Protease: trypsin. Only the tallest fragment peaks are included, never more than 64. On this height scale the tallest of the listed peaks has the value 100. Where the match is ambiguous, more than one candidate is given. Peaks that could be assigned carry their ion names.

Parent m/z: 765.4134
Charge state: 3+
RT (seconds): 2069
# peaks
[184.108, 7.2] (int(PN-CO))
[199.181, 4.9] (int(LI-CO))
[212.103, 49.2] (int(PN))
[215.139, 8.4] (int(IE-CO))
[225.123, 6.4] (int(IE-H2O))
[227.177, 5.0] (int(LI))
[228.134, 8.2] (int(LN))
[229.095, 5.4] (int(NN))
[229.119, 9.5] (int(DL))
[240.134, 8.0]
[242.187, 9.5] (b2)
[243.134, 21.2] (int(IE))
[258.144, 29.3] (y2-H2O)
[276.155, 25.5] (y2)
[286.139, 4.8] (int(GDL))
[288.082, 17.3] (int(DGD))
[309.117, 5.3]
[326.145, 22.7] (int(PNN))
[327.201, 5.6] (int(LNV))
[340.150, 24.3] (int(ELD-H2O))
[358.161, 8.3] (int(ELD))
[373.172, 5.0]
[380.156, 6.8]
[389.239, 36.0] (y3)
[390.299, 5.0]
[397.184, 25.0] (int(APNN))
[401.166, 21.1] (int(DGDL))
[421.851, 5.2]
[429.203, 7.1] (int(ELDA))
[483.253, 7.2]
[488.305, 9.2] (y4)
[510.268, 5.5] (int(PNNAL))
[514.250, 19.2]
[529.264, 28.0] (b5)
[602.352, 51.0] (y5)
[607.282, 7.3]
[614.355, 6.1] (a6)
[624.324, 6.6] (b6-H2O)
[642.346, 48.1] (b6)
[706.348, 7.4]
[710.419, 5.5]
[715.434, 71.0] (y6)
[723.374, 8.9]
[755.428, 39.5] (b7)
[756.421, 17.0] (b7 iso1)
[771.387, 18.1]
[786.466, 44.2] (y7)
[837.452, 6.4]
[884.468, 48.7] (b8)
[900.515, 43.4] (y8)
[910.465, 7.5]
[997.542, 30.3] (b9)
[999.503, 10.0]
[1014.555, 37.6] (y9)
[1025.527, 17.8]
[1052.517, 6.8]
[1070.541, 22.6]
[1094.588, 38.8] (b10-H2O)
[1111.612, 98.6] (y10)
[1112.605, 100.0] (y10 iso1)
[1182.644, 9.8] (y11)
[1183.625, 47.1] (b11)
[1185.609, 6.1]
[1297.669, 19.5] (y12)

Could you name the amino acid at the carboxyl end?
It is lysine (K).

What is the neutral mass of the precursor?
2293.218 Da, obtained as 3 × (m/z − 1.00728).

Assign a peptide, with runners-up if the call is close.
1. IKDGDLIELDAPNNALNVLEK: 0.99

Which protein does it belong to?
Phosphogluconate dehydratase (edd, P56111, Helicobacter pylori), residues 537 to 557.

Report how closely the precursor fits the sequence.
Theory gives m/z 765.4128; the error is then +0.8 ppm.

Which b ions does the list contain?
b2, b5, b6, b7, b8, b9 and b11.

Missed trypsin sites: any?
The sequence shows 1: after K2.